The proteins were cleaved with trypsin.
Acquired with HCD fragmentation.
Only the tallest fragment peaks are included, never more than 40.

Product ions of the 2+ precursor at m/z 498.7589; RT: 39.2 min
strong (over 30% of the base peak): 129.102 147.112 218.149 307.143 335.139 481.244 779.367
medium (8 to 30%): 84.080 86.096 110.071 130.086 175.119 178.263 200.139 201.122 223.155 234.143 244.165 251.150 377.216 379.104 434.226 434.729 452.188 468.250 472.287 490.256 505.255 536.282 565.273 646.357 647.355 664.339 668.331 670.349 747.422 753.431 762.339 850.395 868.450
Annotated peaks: 84.080 [imm. K-NH3] | 110.071 [imm. H] | 129.102 [y1-H2O] | 130.086 [y1-NH3] | 147.112 [y1] | 200.139 [y2-H2O] | 201.122 [y2-NH3] | 218.149 [y2] | 505.255 [y5] | 664.339 [b6] | 762.339 [b7-NH3] | 779.367 [b7] | 850.395 [b8]
Top candidate: KHPETADAK
Match confidence: good, 95%
Lower-ranked matches: none
Formula: C42H69N13O15
Precursor error: -0.4 ppm
Bond coverage: 4 of 8
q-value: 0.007
Observed mass: 995.503 Da